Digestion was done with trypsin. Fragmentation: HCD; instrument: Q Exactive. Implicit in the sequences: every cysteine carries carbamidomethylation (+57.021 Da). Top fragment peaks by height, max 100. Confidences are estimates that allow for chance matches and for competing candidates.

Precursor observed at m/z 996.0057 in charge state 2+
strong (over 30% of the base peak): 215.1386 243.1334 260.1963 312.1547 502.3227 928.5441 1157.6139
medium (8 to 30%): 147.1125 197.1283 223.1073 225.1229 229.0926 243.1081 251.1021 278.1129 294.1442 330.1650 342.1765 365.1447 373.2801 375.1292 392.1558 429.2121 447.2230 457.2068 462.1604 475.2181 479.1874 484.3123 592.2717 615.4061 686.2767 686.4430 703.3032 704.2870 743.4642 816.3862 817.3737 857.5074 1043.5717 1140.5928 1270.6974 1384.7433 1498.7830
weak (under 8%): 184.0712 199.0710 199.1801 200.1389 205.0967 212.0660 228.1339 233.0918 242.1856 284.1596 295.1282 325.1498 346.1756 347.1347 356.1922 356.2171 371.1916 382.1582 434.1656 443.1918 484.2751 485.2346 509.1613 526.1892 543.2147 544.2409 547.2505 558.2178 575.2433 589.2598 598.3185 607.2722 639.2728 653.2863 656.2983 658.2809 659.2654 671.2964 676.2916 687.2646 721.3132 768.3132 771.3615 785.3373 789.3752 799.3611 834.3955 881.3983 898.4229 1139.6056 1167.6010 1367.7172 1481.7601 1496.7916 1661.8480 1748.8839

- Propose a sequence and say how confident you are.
  ELSYNNINDANGAIEIIK [0.99]

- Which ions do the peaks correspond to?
  - 147.1125: y1
- 200.1389: int. NI-CO
- 215.1386: a2
- 223.1073: int. SY-CO
- 225.1229: b2-H2O
- 228.1339: int. NI
- 229.0926: int. NN
- 233.0918: int. SY-H2O
- 242.1856: y2-H2O
- 243.1081: int. ANG
- 243.1334: b2
- 251.1021: int. SY
- 260.1963: y2
- 278.1129: int. YN
- 312.1547: b3-H2O
- 330.1650: b3
- 342.1765: int. NNI
- 347.1347: int. SYN-H2O
- 356.1922: int. NGAI
- 356.2171: int. IEI
- 365.1447: int. SYN
- 371.1916: int. GAIE
- 373.2801: y3
- 392.1558: int. YNN
- 457.2068: int. NIND
- 475.2181: b4-H2O
- 479.1874: int. SYNN
- 484.3123: y4-H2O
- 502.3227: y4
- 589.2598: b5-H2O
- 607.2722: b5
- 615.4061: y5
- 686.4430: y6
- 703.3032: b6-H2O
- 704.2870: b6-NH3
- 721.3132: b6
- 743.4642: y7
- 816.3862: b7-H2O
- 817.3737: b7-NH3
- 834.3955: b7
- 857.5074: y8
- 928.5441: y9
- 1043.5717: y10
- 1139.6056: y11-H2O
- 1140.5928: y11-NH3
- 1157.6139: y11
- 1270.6974: y12
- 1367.7172: y13-NH3
- 1384.7433: y13
- 1481.7601: y14-NH3
- 1498.7830: y14
- 1661.8480: y15
- 1748.8839: y16

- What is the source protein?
  Bifunctional purine biosynthesis protein PurH (purH, A3DEU9, Acetivibrio thermocellus), residues 246 to 263.

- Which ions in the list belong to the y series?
  y1, y2, y3, y4, y5, y6, y7, y8, y9, y10, y11, y12, y13, y14, y15 and y16.

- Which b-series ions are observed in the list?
  b2, b3, b5, b6 and b7.

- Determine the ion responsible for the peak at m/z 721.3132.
  For m/z 721.3132, the assignment is b6: the first 6 residues (ELSYNN), charge 1+.